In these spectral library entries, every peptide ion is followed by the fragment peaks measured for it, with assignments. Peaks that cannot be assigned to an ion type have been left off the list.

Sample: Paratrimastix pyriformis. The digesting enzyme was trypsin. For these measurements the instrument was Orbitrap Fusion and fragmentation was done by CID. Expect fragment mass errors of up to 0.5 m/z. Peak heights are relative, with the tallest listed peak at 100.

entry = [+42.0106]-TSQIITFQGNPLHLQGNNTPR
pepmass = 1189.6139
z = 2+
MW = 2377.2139
359.02: 21 [b(3)]
472.34: 29 [b(4)]
601.21: 14 [y(5)]
658.29: 28 [y(6)]
659.10: 11 [y(6) isotope]
786.23: 28 [y(7)]
897.76: 38 [y(16)++]
899.29: 32 [y(8)]
900.22: 20 [y(8) isotope]
1018.66: 20 [b(9)]
1036.56: 25 [y(9)]
1229.75: 21 [b(11)]
1230.55: 16 [b(11) isotope]
1246.77: 100 [y(11)]
1247.74: 59 [y(11) isotope]
1417.76: 47 [y(13)]
1479.74: 45 [b(13)]
1545.88: 12 [y(14)]
1546.82: 14 [y(14) isotope]
1721.09: 20 [b(15)]
1793.92: 14 [y(16)]
Certainty: high, 99%

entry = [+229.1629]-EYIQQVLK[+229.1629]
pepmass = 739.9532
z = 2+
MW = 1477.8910
359.19: 52 [b(1)]
376.24: 93 [y(1)]
489.46: 83 [y(2)]
494.14: 23 [a(2)]
522.24: 58 [b(2)]
588.33: 51 [y(3)]
589.29: 21 [y(3) isotope]
607.46: 18 [a(3)]
635.40: 62 [b(3)]
716.44: 44 [y(4)]
731.16: 100 [parent-H2O++]
763.28: 35 [b(4)]
827.55: 15 [y(5)-NH3]
844.50: 67 [y(5)]
891.36: 47 [b(5)]
957.53: 41 [y(6)]
990.39: 61 [b(6)]
1103.79: 70 [b(7)]
1120.60: 39 [y(7)]
Certainty: high, 99%

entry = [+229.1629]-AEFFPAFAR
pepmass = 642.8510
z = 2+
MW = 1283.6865
273.25: 18 [a(1)]
301.31: 31 [b(1)]
402.30: 20 [a(2)]
430.26: 61 [b(2)]
464.29: 10 [y(4)]
561.34: 42 [y(5)]
577.41: 64 [b(3)]
634.00: 76 [parent-H2O++]
708.37: 28 [y(6)]
724.35: 100 [b(4)]
855.45: 97 [y(7)]
892.44: 95 [b(6)]
984.59: 50 [y(8)]
1039.59: 42 [b(7)]
1110.65: 48 [b(8)]
Certainty: high, 99%

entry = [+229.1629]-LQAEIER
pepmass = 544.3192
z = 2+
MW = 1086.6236
158.07: 4 [y(1)-NH3]
175.18: 31 [y(1)]
287.17: 6 [y(2)-NH3]
315.40: 8 [a(1)]
343.34: 23 [b(1)]
400.22: 5 [y(3)-NH3]
417.27: 53 [y(3)]
418.19: 3 [y(3) isotope]
471.36: 23 [b(2)]
514.23: 8 [a(3)]
528.36: 15 [y(4)-H2O]
529.44: 3 [y(4)-H2O isotope]
535.51: 30 [parent-H2O++]
617.25: 14 [y(5)]
671.32: 100 [b(4)]
672.49: 11 [b(4) isotope]
727.42: 7 [y(6)-H2O]
728.45: 9 [y(6)-NH3]
745.31: 31 [y(6)]
784.41: 42 [b(5)]
785.60: 4 [b(5) isotope]
913.60: 88 [b(6)]
Certainty: high, 98%